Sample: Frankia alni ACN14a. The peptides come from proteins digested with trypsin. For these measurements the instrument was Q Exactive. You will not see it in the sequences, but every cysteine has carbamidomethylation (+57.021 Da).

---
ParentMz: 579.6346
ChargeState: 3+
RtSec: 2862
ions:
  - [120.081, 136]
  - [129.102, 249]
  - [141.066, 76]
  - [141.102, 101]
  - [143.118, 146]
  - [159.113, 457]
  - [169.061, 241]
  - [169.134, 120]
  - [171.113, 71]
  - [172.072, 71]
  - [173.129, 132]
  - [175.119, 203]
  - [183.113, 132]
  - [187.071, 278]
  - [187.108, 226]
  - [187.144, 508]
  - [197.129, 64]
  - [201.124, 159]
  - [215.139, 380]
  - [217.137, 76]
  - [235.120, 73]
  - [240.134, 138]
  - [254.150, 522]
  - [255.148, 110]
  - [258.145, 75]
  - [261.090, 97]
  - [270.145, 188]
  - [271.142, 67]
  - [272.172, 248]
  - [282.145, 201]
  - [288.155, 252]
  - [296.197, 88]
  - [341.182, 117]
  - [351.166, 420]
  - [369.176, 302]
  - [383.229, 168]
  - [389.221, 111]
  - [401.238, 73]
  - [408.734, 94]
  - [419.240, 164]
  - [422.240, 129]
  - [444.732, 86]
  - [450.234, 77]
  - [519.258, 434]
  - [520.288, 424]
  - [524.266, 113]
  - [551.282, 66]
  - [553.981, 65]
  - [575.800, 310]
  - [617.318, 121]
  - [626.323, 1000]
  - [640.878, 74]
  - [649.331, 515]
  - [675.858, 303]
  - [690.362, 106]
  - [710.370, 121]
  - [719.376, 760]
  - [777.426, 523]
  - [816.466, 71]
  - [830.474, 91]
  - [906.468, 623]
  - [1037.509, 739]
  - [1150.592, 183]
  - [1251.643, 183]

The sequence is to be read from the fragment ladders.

The precursor sits at m/z 579.6346 with charge 3+, so the neutral mass is 1735.882 Da.

y fragments, read from the C-terminus, starting with one water and one proton (19.018):
y1 175.119: +156.101 = R
y2 272.172: +97.053 = P
y3 419.240: +147.068 = F
y4 520.288: +101.048 = T
y5 649.331: +129.043 = E
y6 777.426: +128.095 = K
y7 906.468: +129.042 = E
y8 1037.509: +131.041 = M
y9 1150.592: +113.083 = L/I
y10 1251.643: +101.051 = T
MH+ - last y ion: 485.25 = residues left unassigned

Result: [gap 485.25]TLMEKETFPR, incomplete where a mass is shown. L is written for L/I.

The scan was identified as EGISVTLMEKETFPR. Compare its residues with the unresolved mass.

EGISV weighs 485.249, for the gap of 485.25.
Peptide mass: 1735.881 Da (calculated).

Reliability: 99%
Assignments: 626.323 is y10++; 719.376 is y12++; 1037.509 is y8+; 906.468 is y7+; 777.426 is y6+; 649.331 is y5+; 187.144 is int. TL-CO; 159.113 is int. SV-CO; 519.258 is y8++; 520.288 is y4+; 215.139 is int. TL; 575.800 is y9++; 675.858 is y11++; 369.176 is b4-H2O+; 187.071 is b2+; 288.155 is int. SVT; 272.172 is y2+; 169.061 is b2-H2O+; 187.108 is int. SV; 175.119 is y1+; 282.145 is b3-H2O+; 270.145 is int. SVT-H2O; 1150.592 is y9+; 1251.643 is y10+; 419.240 is y3+; 201.124 is int. IS; 143.118 is int. GI-CO; 240.134 is int. EK-H2O; 120.081 is immonium F; 183.113 is int. IS-H2O; 173.129 is int. IS-CO; 617.318 is y10-H2O++; 710.370 is y12-H2O++; 389.221 is y6++; 255.148 is y2-NH3+; 261.090 is int. ME; 444.732 is y7-H2O++; 258.145 is int. EK; 401.238 is int. ISVT; 171.113 is int. GI; 197.129 is int. TL-H2O